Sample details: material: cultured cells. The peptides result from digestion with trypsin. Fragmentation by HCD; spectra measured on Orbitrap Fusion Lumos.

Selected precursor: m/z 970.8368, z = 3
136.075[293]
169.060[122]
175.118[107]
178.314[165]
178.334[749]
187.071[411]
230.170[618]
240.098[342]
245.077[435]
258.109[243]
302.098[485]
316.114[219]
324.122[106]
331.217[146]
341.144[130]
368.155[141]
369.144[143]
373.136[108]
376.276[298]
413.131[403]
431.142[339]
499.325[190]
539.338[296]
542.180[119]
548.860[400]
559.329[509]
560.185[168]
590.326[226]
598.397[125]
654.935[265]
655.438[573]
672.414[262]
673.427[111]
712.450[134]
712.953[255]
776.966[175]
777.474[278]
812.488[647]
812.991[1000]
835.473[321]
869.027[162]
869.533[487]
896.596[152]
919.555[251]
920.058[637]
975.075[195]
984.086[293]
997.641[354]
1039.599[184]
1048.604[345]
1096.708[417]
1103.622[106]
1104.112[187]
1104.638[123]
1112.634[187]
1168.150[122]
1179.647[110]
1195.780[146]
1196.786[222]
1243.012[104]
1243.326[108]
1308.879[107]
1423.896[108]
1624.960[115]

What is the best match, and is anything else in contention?
(+42.01)-SGEDEQQEQTIAEDLVVTK(+229.16)YK(+229.16)
Confidence: very strong, 99%

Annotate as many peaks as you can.
136.075 = imm. Y; 169.060 = b2-H2O; 187.071 = b2; 230.170 = whole tag; 302.098 = int. GED; 316.114 = b3; 373.136 = int. DEQ; 376.276 = y1; 413.131 = b4-H2O; 431.142 = b4; 499.325 = y4++; 539.338 = y2; 542.180 = b5-H2O; 548.860 = y5++; 560.185 = b5; 598.397 = y6++; 654.935 = y7++; 712.450 = y8++; 776.966 = y9++; 777.474 = y9++ 13C; 812.488 = y10++; 812.991 = y10++ 13C; 869.027 = y11++; 896.596 = y3; 919.555 = y12++; 975.075 = y13-NH3++; 997.641 = y4; 1039.599 = y14-NH3++; 1096.708 = y5; 1103.622 = y15-NH3++; 1195.780 = y6; 1308.879 = y7; 1423.896 = y8

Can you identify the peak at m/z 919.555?
The identity of the m/z 919.555 peak is y12++: the last 12 residues (TIAEDLVVTKYK), charge 2+.

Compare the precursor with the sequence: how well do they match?
Calculated m/z 970.8377 implies an error of -0.9 ppm.

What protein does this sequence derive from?
Proliferation-associated protein 2G4 (PA2G4, Q9UQ80), residues 2 to 22.

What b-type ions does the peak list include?
b2, b3, b4 and b5.